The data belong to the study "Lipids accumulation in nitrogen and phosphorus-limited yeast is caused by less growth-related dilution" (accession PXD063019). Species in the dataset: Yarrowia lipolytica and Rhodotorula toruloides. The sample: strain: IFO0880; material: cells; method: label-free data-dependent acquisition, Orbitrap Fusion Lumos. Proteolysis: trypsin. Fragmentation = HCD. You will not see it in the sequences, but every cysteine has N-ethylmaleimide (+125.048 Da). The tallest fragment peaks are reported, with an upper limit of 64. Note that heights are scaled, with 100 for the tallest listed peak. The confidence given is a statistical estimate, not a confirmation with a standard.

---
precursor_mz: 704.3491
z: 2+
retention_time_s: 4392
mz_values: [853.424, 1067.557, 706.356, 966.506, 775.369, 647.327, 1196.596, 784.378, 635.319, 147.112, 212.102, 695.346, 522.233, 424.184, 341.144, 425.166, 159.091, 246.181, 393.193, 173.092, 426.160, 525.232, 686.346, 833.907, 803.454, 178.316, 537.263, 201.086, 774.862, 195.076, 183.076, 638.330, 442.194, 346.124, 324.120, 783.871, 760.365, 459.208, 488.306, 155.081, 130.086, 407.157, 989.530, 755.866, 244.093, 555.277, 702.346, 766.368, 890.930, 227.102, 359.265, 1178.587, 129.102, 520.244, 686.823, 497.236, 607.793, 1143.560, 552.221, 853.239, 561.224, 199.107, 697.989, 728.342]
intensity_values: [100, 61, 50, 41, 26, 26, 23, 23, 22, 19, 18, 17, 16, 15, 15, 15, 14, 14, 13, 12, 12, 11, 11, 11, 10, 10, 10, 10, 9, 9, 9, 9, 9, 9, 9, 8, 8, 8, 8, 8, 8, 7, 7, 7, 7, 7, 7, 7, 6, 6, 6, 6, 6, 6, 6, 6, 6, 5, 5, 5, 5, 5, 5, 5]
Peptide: NPETLFALESMR
Confidence in the match: firm, 99%
PTMs: none
Precursor error: -2.0 ppm
Intensity explained: 58%
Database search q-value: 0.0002
Peak assignments: 195.076 is b2-NH3; 199.107 is int PE-CO; 212.102 is b2; 227.102 is int PE; 324.120 is b3-NH3; 341.144 is b3; 393.193 is y3; 424.184 is b4-H2O; 425.166 is b4-NH3; 442.194 is b4; 522.233 is y4; 537.263 is b5-H2O; 555.277 is b5; 635.319 is y5; 638.330 is y11-H2O²⁺; 647.327 is y11²⁺; 695.346 is precursor-H2O²⁺; 702.346 is b6; 706.356 is y6; 853.424 is y7; 966.506 is y8; 1067.557 is y9; 1178.587 is y10-H2O; 1196.596 is y10